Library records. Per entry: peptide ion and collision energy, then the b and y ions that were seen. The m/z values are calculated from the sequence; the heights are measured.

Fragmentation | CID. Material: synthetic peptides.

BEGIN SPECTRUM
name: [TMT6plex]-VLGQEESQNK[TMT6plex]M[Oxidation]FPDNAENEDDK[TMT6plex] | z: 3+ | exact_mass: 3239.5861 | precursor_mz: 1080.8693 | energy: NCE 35
1) 376.276   23 = y1+
2) 442.323   5 = b2+
3) 491.303   18 = y2+
4) 606.330   9 = y3+
5) 627.403   5 = b4+
6) 756.445   5 = b5+
7) 786.443   18 = b10++
8) 835.364   5 = y12++
9) 849.415   14 = y5+
10) 859.961   18 = b11++
11) 885.488   14 = b6+
12) 933.495   27 = b12++
13) 972.520   5 = b7+
14) 978.458   9 = y6+
15) 982.022   9 = b13++
16) 1013.993   14 = y13++
17) 1039.535   100 = b14++
18) 1049.495   91 = y7+
19) 1096.557   5 = b15++
20) 1100.578   5 = b8+
21) 1132.075   5 = b16++
22) 1163.538   50 = y8+
23) 1178.560   9 = y16++
24) 1196.596   14 = b17++
25) 1214.621   5 = b9+
26) 1243.081   9 = y17++
27) 1253.618   5 = b18++
28) 1318.139   9 = b19++
29) 1375.617   64 = y10+
30) 1400.143   18 = y20++
31) 1433.166   18 = b21++
32) 1456.685   14 = y21++
33) 1522.686   9 = y11+
END SPECTRUM

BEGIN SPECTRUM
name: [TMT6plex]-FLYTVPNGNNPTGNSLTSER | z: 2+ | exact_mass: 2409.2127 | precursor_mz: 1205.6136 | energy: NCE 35
1) 377.239   7 = b1+
2) 490.323   14 = b2+
3) 492.241   1 = y4+
4) 605.325   2 = y5+
5) 653.386   16 = b3+
6) 692.357   2 = y6+
7) 754.434   29 = b4+
8) 779.366   2 = y15++
9) 828.900   1 = y16++
10) 853.502   40 = b5+
11) 863.422   4 = y8+
12) 950.555   1 = b6+
13) 960.956   2 = y18++
14) 964.469   2 = y9+
15) 1017.498   4 = y19++
16) 1061.522   14 = y10+
17) 1064.598   3 = b7+
18) 1121.619   2 = b8+
19) 1175.565   13 = y11+
20) 1235.662   3 = b9+
21) 1289.608   2 = y12+
22) 1346.630   5 = y13+
23) 1349.705   8 = b10+
24) 1460.672   2 = y14+
25) 1547.806   2 = b12+
26) 1557.725   100 = y15+
27) 1604.827   1 = b13+
28) 1656.794   11 = y16+
29) 1718.870   1 = b14+
30) 1757.841   13 = y17+
31) 1918.986   1 = b16+
32) 1920.905   7 = y18+
END SPECTRUM

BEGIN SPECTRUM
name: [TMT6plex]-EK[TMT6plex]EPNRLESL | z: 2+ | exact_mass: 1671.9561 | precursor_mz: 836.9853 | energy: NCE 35
1) 359.213   5 = b1+
2) 528.808   4 = b5++
3) 606.859   21 = b6++
4) 617.362   6 = y5+
5) 657.883   39 = y9++
6) 663.401   11 = b7++
7) 716.471   17 = b2+
8) 727.922   91 = b8++
9) 731.405   3 = y6+
10) 771.438   35 = b9++
11) 828.457   100 = y7+
12) 845.513   34 = b3+
13) 942.566   1 = b4+
14) 957.500   5 = y8+
15) 1056.609   5 = b5+
16) 1314.758   7 = y9+
END SPECTRUM